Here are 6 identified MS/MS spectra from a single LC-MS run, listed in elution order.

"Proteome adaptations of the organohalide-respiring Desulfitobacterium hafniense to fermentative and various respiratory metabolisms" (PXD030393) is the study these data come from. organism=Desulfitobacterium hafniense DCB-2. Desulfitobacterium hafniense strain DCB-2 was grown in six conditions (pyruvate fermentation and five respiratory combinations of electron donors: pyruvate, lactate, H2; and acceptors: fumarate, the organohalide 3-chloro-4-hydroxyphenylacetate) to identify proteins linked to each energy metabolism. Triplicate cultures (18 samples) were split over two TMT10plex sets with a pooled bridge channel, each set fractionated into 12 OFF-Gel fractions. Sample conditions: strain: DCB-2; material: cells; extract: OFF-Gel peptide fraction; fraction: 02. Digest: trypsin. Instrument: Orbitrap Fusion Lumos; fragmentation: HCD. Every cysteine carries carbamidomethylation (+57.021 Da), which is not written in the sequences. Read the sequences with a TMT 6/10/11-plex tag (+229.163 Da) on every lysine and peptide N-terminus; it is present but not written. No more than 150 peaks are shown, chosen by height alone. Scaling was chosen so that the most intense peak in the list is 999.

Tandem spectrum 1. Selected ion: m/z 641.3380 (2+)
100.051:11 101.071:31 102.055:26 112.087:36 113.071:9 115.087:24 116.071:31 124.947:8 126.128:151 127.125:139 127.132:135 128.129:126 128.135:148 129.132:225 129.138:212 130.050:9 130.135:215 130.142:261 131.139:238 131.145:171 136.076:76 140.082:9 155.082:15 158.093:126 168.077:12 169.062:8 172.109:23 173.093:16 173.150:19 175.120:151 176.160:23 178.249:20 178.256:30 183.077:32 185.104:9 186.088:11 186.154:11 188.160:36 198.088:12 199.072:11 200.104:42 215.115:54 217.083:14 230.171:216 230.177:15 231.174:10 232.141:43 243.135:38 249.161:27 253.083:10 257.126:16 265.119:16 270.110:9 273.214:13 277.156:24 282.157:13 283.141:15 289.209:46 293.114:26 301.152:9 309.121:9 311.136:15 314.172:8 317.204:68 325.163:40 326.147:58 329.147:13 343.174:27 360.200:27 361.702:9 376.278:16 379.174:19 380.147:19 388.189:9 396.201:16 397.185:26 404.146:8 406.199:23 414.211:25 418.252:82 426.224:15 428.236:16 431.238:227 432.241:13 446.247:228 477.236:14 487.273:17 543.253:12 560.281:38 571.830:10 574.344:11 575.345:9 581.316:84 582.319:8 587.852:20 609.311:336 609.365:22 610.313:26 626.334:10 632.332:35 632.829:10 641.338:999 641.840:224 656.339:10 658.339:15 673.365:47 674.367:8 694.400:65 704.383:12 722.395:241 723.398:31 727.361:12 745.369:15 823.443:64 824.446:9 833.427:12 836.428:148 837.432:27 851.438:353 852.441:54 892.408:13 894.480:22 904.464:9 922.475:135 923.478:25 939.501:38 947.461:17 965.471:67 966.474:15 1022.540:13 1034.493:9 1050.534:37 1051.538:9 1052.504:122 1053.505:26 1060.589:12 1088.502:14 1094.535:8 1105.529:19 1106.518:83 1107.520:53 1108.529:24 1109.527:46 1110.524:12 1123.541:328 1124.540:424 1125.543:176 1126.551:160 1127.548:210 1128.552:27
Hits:
1. SEYLEAQGR (high, 99%)
Calculated monoisotopic mass: 1280.6564 Da | Precursor error: +4.0 ppm | Species: Desulfitobacterium hafniense | Stretches of unproven order: none
Marked peaks: 101.071: imm. Q; 102.055: imm. E; 112.087: imm. R-NH3; 126.128: reporter; 127.125: reporter; 127.132: reporter; 128.129: reporter; 128.135: reporter; 129.132: reporter; 129.138: reporter; 130.135: reporter; 130.142: reporter; 131.139: reporter; 131.145: reporter; 136.076: imm. Y; 158.093: y1-NH3; 172.109: AQ-CO internal; 175.120: y1; 186.088: QG internal; 200.104: AQ internal; 215.115: y2-NH3; 230.171: whole tag; 231.174: whole tag M+1; 232.141: y2; 243.135: LE internal; 249.161: YL-CO internal; 257.126: AQG internal; 265.119: EY-CO internal; 277.156: YL internal; 289.209: a1; 293.114: EY internal; 311.136: EAQ-H2O internal; 314.172: LEA internal; 317.204: b1; 329.147: EAQ internal; 343.174: y3-NH3; 360.200: y3; 388.189: EYL-H2O internal; 406.199: EYL internal; 414.211: y4-NH3; 418.252: a2; 428.236: b2-H2O; 431.238: y4; 432.241: y4 M+1; 446.247: b2; 477.236: YLEA internal; 543.253: y5-NH3; 560.281: y5; 581.316: a3; 582.319: a3 M+1; 609.311: b3; 610.313: b3 M+1; 632.332: parent-H2O 2+; 632.829: parent-H2O 2+ M+1; 641.338: parent 2+; 641.840: parent 2+ M+1; 656.339: y6-NH3; 673.365: y6; 674.367: y6 M+1; 694.400: a4; 704.383: b4-H2O; 722.395: b4; 723.398: b4 M+1; 823.443: a5; 824.446: a5 M+1; 833.427: b5-H2O; 836.428: y7; 837.432: y7 M+1; 851.438: b5; 852.441: b5 M+1; 894.480: a6; 904.464: b6-H2O; 922.475: b6; 923.478: b6 M+1; 947.461: y8-H2O; 965.471: y8; 966.474: y8 M+1; 1022.540: a7; 1050.534: b7; 1051.538: b7 M+1

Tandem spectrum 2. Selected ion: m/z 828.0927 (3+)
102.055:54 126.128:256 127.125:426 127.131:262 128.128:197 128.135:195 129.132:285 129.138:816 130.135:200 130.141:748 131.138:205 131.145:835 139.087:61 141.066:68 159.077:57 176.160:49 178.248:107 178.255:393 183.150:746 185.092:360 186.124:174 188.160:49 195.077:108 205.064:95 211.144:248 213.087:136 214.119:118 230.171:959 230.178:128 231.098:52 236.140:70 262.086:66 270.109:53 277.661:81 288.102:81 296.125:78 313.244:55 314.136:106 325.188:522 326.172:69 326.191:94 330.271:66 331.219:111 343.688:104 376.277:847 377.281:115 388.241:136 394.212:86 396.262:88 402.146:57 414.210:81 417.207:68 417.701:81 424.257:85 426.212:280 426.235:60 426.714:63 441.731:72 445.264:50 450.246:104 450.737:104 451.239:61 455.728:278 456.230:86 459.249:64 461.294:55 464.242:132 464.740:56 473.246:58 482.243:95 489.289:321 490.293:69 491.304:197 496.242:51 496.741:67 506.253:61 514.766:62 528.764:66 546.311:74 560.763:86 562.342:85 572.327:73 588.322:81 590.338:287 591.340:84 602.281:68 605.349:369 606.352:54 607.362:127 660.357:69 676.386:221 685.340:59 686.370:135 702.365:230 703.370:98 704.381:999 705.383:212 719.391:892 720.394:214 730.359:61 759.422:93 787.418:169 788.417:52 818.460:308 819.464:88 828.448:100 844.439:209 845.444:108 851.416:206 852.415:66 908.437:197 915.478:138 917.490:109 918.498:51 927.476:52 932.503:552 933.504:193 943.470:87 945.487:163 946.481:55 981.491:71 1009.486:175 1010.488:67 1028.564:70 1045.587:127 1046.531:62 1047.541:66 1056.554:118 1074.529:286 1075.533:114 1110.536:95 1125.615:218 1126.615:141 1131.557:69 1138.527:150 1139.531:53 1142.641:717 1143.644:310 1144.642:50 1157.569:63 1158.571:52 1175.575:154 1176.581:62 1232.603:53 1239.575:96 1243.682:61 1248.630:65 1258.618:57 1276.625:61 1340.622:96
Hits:
1. TGTTNM(+15.99)GTETTPINVNNDK (high, 99%)
Calculated monoisotopic mass: 2481.2423 Da | Precursor error: +5.6 ppm | Species: Desulfitobacterium hafniense | Stretches of unproven order: none
Marked peaks: 102.055: imm. E; 126.128: reporter; 127.125: reporter; 127.131: reporter; 128.128: reporter; 128.135: reporter; 129.132: reporter; 129.138: reporter; 130.135: reporter; 130.141: reporter; 131.138: reporter; 131.145: reporter; 141.066: GT-H2O internal; 159.077: GT internal; 183.150: PI-CO internal; 186.124: NV-CO internal; 205.064: M(+15.99)G internal; 211.144: PI internal; 213.087: TE-H2O internal; 214.119: NV internal; 230.171: whole tag; 231.098: TE internal; 262.086: NM(+15.99) internal; 325.188: PIN internal; 326.191: PIN internal M+1; 331.219: b1; 376.277: y1; 377.281: y1 M+1; 388.241: b2; 424.257: PINV internal; 426.235: TPIN internal; 461.294: a3; 489.289: b3; 490.293: b3 M+1; 491.304: y2; 562.342: a4; 572.327: b4-H2O; 588.322: y3-NH3; 590.338: b4; 591.340: b4 M+1; 605.349: y3; 606.352: y3 M+1; 676.386: a5; 686.370: b5-H2O; 702.365: y4-NH3; 703.370: y4-NH3 M+1; 704.381: b5; 705.383: b5 M+1; 719.391: y4; 720.394: y4 M+1; 787.418: b6-CH4SO; 788.417: b6-CH4SO M+1; 818.460: y5; 819.464: y5 M+1; 844.439: b7-CH4SO; 845.444: b7-CH4SO M+1; 851.416: b6; 852.415: b6 M+1; 908.437: b7; 915.478: y6-NH3; 932.503: y6; 933.504: y6 M+1; 945.487: b8-CH4SO; 981.491: a8; 1009.486: b8; 1010.488: b8 M+1; 1028.564: y7-NH3; 1045.587: y7; 1074.529: b9-CH4SO; 1075.533: b9-CH4SO M+1; 1110.536: a9; 1125.615: y8-NH3; 1126.615: y8-NH3 M+1; 1138.527: b9; 1139.531: b9 M+1; 1142.641: y8; 1143.644: y8 M+1; 1144.642: y8 M+2; 1175.575: b10-CH4SO; 1176.581: b10-CH4SO M+1; 1239.575: b10; 1243.682: y9; 1276.625: b11-CH4SO; 1340.622: b11

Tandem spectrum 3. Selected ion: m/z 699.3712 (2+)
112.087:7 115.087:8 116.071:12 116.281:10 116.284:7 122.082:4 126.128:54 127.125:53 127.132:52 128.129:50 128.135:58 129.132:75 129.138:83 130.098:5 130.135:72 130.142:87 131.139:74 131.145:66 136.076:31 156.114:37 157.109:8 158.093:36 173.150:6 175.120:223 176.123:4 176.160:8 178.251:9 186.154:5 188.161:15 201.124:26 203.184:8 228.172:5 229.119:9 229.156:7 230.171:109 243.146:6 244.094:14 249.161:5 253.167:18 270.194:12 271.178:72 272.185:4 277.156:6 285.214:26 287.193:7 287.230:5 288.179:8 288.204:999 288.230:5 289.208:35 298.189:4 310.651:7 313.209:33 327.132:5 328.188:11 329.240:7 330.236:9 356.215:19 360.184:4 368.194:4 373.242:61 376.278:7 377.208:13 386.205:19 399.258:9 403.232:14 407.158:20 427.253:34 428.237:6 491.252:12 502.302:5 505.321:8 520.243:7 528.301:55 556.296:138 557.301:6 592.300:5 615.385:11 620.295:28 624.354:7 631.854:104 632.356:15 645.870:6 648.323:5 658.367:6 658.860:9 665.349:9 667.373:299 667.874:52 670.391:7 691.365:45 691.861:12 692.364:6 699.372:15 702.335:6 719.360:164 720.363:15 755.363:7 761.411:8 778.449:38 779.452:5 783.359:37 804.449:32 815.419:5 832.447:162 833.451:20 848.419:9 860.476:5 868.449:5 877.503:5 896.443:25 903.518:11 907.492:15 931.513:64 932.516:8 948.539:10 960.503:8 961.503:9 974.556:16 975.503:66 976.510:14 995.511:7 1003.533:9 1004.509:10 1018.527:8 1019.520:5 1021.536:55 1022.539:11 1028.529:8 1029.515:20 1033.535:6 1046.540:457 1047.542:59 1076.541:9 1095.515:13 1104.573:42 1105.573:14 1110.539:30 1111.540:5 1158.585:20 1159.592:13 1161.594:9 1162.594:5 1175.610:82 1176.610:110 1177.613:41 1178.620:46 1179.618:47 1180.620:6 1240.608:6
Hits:
1. M(+15.99)NEYLVDIR (high, 99%)
Calculated monoisotopic mass: 1396.7223 Da | Precursor error: +3.9 ppm | Species: Desulfitobacterium hafniense | Stretches of unproven order: none
Marked peaks: 112.087: imm. R-NH3; 126.128: reporter; 127.125: reporter; 127.132: reporter; 128.129: reporter; 128.135: reporter; 129.132: reporter; 129.138: reporter; 130.135: reporter; 130.142: reporter; 131.139: reporter; 131.145: reporter; 136.076: imm. Y; 157.109: y1-H2O; 158.093: y1-NH3; 175.120: y1; 176.123: y1 M+1; 201.124: DI-CO internal; 229.119: DI internal; 230.171: whole tag; 244.094: NE internal; 249.161: YL-CO internal; 270.194: y2-H2O; 271.178: y2-NH3; 277.156: YL internal; 288.204: y2; 289.208: y2 M+1; 328.188: LVD internal; 377.208: b1; 386.205: y3-NH3; 403.232: y3; 407.158: NEY internal; 427.253: b2-CH4SO; 491.252: b2; 502.302: y4; 520.243: NEYL internal; 556.296: b3-CH4SO; 557.301: b3-CH4SO M+1; 592.300: a3; 615.385: y5; 620.295: b3; 667.373: parent-CH4SO 2+; 667.874: parent-CH4SO 2+ M+1; 699.372: parent 2+; 719.360: b4-CH4SO; 720.363: b4-CH4SO M+1; 755.363: a4; 778.449: y6; 779.452: y6 M+1; 783.359: b4; 832.447: b5-CH4SO; 833.451: b5-CH4SO M+1; 868.449: a5; 896.443: b5; 907.492: y7; 931.513: b6-CH4SO; 932.516: b6-CH4SO M+1; 995.511: b6; 1003.533: y8-H2O; 1004.509: y8-NH3; 1021.536: y8; 1022.539: y8 M+1; 1046.540: b7-CH4SO; 1047.542: b7-CH4SO M+1; 1110.539: b7; 1111.540: b7 M+1

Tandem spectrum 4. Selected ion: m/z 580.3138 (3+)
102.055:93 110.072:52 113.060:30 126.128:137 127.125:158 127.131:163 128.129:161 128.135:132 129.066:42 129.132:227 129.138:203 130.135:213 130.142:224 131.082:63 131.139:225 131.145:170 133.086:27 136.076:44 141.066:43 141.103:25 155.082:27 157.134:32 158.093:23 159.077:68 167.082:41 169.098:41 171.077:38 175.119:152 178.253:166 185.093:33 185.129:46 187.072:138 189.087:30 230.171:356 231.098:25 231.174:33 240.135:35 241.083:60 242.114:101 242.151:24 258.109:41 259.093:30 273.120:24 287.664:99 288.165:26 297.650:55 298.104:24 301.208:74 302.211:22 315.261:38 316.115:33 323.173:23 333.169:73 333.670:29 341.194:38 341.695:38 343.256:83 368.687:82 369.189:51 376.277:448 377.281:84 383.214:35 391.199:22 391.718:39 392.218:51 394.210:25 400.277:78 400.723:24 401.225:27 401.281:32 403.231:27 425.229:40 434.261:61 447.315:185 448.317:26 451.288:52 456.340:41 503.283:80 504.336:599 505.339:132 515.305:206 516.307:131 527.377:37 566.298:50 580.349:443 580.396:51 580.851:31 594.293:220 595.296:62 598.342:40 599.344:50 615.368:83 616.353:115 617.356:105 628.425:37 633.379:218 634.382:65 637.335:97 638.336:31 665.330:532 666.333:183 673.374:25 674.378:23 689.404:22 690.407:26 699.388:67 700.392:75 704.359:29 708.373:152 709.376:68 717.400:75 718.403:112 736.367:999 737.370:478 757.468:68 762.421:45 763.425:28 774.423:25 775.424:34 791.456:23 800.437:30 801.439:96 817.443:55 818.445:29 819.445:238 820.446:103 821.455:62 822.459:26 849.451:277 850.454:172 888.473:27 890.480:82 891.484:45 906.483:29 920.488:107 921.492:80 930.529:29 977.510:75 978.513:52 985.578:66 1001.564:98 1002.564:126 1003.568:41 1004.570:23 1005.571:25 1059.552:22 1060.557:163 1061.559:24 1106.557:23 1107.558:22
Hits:
1. GFCAALAGEEGAK (high, 99%)
Calculated monoisotopic mass: 1737.9126 Da | Precursor error: +4.0 ppm | Species: Desulfitobacterium hafniense | Stretches of unproven order: G1-F2
Marked peaks: 102.055: imm. E; 126.128: reporter; 127.125: reporter; 127.131: reporter; 128.129: reporter; 128.135: reporter; 129.066: AG internal; 129.132: reporter; 129.138: reporter; 130.135: reporter; 130.142: reporter; 131.139: reporter; 131.145: reporter; 157.134: AL-CO internal; 159.077: GE-CO internal; 185.129: AL internal; 187.072: GE internal; 230.171: whole tag; 231.098: EE-CO internal; 231.174: whole tag M+1; 241.083: EE-H2O internal; 242.151: LAG internal; 258.109: AGE internal; 259.093: EE internal; 298.104: GEE-H2O internal; 316.115: GEE internal; 376.277: y1; 377.281: y1 M+1; 401.225: y6-H2O 2+; 434.261: b2; 447.315: y2; 448.317: y2 M+1; 504.336: y3; 505.339: y3 M+1; 566.298: a3; 594.293: b3; 595.296: b3 M+1; 615.368: y4-H2O; 616.353: y4-NH3; 633.379: y4; 634.382: y4 M+1; 637.335: a4; 638.336: a4 M+1; 665.330: b4; 666.333: b4 M+1; 708.373: a5; 709.376: a5 M+1; 736.367: b5; 737.370: b5 M+1; 762.421: y5; 763.425: y5 M+1; 801.439: y6-H2O; 819.445: y6; 820.446: y6 M+1; 821.455: a6; 822.459: a6 M+1; 849.451: b6; 850.454: b6 M+1; 890.480: y7; 891.484: y7 M+1; 920.488: b7; 921.492: b7 M+1; 977.510: b8; 978.513: b8 M+1; 1106.557: b9; 1107.558: b9 M+1

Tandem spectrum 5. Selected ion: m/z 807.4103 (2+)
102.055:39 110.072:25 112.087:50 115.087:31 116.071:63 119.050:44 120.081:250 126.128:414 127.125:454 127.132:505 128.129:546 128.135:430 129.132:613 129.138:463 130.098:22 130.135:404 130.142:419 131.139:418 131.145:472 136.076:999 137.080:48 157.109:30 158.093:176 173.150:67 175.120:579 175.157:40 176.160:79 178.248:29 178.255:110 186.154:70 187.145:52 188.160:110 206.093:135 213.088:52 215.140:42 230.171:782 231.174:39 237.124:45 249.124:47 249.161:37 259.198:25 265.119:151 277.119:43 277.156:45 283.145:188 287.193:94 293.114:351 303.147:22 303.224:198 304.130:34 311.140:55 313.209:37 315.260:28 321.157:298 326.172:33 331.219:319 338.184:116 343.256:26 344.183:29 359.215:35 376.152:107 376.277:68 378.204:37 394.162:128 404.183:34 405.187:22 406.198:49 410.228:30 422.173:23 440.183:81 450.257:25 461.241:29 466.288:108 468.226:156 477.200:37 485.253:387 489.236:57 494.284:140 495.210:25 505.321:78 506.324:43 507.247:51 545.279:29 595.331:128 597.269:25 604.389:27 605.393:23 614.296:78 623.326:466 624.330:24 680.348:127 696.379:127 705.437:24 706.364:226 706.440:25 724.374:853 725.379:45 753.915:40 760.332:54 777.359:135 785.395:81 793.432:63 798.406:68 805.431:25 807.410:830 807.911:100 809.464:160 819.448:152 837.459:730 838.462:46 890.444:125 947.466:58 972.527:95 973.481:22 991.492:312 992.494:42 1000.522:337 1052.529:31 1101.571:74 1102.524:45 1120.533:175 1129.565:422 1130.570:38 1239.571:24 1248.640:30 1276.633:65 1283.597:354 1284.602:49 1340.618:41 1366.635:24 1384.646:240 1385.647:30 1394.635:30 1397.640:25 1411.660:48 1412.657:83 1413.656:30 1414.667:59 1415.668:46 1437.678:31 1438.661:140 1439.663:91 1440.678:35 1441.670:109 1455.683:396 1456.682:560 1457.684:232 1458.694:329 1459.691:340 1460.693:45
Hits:
1. TYETIYEFYR (high, 99%)
Calculated monoisotopic mass: 1612.7976 Da | Precursor error: +5.2 ppm | Species: Desulfitobacterium hafniense | Stretches of unproven order: none
Marked peaks: 102.055: imm. E; 112.087: imm. R-NH3; 120.081: imm. F; 126.128: reporter; 127.125: reporter; 127.132: reporter; 128.129: reporter; 128.135: reporter; 129.132: reporter; 129.138: reporter; 130.135: reporter; 130.142: reporter; 131.139: reporter; 131.145: reporter; 136.076: imm. Y; 137.080: imm. Y M+1; 157.109: y1-H2O; 158.093: y1-NH3; 175.120: y1; 187.145: TI-CO internal; 215.140: TI internal; 230.171: whole tag; 231.174: whole tag M+1; 249.124: EF-CO internal; 249.161: IY-CO internal; 265.119: YE-CO internal; 277.119: EF internal; 277.156: IY internal; 283.145: FY-CO internal; 293.114: YE internal; 303.224: a1; 311.140: FY internal; 321.157: y2-NH3; 326.172: ETI-H2O internal; 331.219: b1; 338.184: y2; 344.183: ETI internal; 376.152: YET-H2O internal; 378.204: TIY internal; 394.162: YET internal; 406.198: IYE internal; 422.173: YEF-H2O internal; 440.183: YEF internal; 466.288: a2; 468.226: y3-NH3; 485.253: y3; 494.284: b2; 507.247: YETI internal; 595.331: a3; 597.269: y4-NH3; 614.296: y4; 623.326: b3; 624.330: b3 M+1; 696.379: a4; 706.364: b4-H2O; 724.374: b4; 725.379: b4 M+1; 760.332: y5-NH3; 777.359: y5; 798.406: parent-H2O 2+; 807.410: parent 2+; 807.911: parent 2+ M+1; 809.464: a5; 819.448: b5-H2O; 837.459: b5; 838.462: b5 M+1; 890.444: y6; 972.527: a6; 973.481: y7-H2O; 991.492: y7; 992.494: y7 M+1; 1000.522: b6; 1101.571: a7; 1102.524: y8-H2O; 1120.533: y8; 1129.565: b7; 1130.570: b7 M+1; 1248.640: a8; 1276.633: b8; 1283.597: y9; 1284.602: y9 M+1

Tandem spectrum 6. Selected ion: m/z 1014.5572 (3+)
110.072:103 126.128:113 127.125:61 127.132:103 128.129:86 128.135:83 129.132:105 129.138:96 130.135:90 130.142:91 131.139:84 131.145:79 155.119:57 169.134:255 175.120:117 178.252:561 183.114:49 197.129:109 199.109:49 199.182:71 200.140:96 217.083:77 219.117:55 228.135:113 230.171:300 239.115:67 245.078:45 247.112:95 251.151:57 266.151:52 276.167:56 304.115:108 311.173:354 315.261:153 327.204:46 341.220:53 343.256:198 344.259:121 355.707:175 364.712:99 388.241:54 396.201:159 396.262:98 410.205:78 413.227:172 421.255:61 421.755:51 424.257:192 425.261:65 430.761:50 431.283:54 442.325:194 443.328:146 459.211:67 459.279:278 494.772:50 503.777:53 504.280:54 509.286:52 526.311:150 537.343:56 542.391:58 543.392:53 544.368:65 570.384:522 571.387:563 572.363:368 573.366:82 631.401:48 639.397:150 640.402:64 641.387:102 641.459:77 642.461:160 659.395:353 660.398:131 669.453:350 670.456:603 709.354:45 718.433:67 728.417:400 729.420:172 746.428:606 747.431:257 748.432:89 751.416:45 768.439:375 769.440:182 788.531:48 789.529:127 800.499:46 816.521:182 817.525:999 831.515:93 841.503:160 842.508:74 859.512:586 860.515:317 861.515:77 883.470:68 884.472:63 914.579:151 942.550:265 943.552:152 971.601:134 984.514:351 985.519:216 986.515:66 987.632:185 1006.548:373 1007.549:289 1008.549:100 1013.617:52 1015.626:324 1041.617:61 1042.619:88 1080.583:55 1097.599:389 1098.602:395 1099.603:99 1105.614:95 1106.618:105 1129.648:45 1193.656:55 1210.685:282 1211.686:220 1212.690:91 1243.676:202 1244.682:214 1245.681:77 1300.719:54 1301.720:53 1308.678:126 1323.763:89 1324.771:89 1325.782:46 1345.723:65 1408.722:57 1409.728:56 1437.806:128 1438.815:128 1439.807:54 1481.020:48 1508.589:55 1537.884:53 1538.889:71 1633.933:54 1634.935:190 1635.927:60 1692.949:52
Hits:
1. GTALSSLM(+15.99)VSDTPVNLILTDEIIHTR (high, 99%)
Calculated monoisotopic mass: 3040.6317 Da | Precursor error: +5.9 ppm | Species: Desulfitobacterium hafniense | Stretches of unproven order: G1-T2, S10-T12, P13-V14
Marked peaks: 110.072: imm. H; 126.128: reporter; 127.125: reporter; 127.132: reporter; 128.129: reporter; 128.135: reporter; 129.132: reporter; 129.138: reporter; 130.135: reporter; 130.142: reporter; 131.139: reporter; 131.145: reporter; 175.120: y1; 230.171: whole tag; 276.167: y2; 304.115: SDT internal; 311.173: PVN internal; 327.204: VNL internal; 341.220: NLI internal; 388.241: b2; 396.201: y3-NH3; 413.227: y3; 424.257: PVNL internal; 425.261: PVNL internal M+1; 431.283: a3; 459.211: LTDE internal; 459.279: b3; 509.286: y4-NH3; 526.311: y4; 537.343: PVNLI internal; 544.368: a4; 572.363: b4; 573.366: b4 M+1; 631.401: a5; 639.397: y5; 640.402: y5 M+1; 641.387: b5-H2O; 659.395: b5; 660.398: b5 M+1; 718.433: a6; 728.417: b6-H2O; 729.420: b6-H2O M+1; 746.428: b6; 747.431: b6 M+1; 748.432: b6 M+2; 751.416: y6-NH3; 768.439: y6; 769.440: y6 M+1; 831.515: a7; 841.503: b7-H2O; 842.508: b7-H2O M+1; 859.512: b7; 860.515: b7 M+1; 861.515: b7 M+2; 883.470: y7; 884.472: y7 M+1; 942.550: b8-CH4SO; 943.552: b8-CH4SO M+1; 984.514: y8; 985.519: y8 M+1; 986.515: y8 M+2; 1006.548: b8; 1007.549: b8 M+1; 1008.549: b8 M+2; 1041.617: b9-CH4SO; 1080.583: y9-NH3; 1097.599: y9; 1098.602: y9 M+1; 1099.603: y9 M+2; 1105.614: b9; 1106.618: b9 M+1; 1193.656: y10-NH3; 1210.685: y10; 1211.686: y10 M+1; 1212.690: y10 M+2; 1243.676: b11-CH4SO; 1244.682: b11-CH4SO M+1; 1245.681: b11-CH4SO M+2; 1323.763: y11; 1324.771: y11 M+1; 1325.782: y11 M+2; 1408.722: b12; 1409.728: b12 M+1; 1437.806: y12; 1438.815: y12 M+1; 1439.807: y12 M+2; 1633.933: y14